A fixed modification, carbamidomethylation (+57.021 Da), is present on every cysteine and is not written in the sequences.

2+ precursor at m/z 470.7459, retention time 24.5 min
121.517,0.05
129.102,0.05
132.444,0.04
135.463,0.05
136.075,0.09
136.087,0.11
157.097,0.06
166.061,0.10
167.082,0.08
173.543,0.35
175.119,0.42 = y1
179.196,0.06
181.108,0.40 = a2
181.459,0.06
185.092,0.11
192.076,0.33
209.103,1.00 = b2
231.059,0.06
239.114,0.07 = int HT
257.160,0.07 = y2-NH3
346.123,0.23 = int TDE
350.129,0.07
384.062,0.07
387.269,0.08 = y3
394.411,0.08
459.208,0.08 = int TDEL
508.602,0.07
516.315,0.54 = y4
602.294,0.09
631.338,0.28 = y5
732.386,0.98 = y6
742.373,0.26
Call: AHTDELVR
Probability: 0.99
Elemental formula: C39H65N13O14
Intensity explained: 65%
Bond coverage: 5 of 7
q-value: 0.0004
Observed mass: 939.477 Da

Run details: Digest: trypsin. Source instrument: Orbitrap Fusion.